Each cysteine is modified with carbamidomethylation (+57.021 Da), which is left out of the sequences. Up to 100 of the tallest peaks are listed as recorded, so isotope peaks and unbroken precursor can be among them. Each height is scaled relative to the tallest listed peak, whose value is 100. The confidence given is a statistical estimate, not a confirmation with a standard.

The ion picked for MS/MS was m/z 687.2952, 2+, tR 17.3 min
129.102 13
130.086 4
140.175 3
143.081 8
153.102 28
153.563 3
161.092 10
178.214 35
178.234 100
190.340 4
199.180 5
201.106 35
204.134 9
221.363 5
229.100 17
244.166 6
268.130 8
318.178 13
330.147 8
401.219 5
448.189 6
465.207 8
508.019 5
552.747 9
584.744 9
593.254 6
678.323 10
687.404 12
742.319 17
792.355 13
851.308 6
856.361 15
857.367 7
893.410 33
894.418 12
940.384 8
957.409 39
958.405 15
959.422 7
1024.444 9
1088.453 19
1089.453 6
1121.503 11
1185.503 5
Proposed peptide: STPMTNGGYM[Oxidation]NGK (99%)
Modifications: oxidation on M10
Calculated monoisotopic mass: 1372.5751 Da
Measured neutral mass: 1372.576 Da
Specificity: one end was not made by the enzyme
Assignments:
  129.102 y1-H2O
  130.086 y1-NH3
  161.092 a2
  204.134 y2
  268.130 b3-H2O
  318.178 y3
  330.147 internal TPM
  448.189 y4-NH3
  584.744 y11-NH3++
  593.254 y11++
  678.323 y7-CH4SO
  742.319 y7
  856.361 y8
  857.367 y8 iso1
  893.410 y9-CH4SO
  894.418 y9-CH4SO iso1
  940.384 y9-NH3
  957.409 y9
  958.405 y9 iso1
  1088.453 y10
  1089.453 y10 iso1
  1121.503 y11-CH4SO
  1185.503 y11

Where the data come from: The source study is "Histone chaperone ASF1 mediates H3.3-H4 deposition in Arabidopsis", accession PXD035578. The origin of the sample is Arabidopsis thaliana. Conditions of this sample: strain: Col-0; method: IP-MS, 140 min gradient, Orbitrap. The proteins underwent trypsin digestion. The data were collected using HCD fragmentation.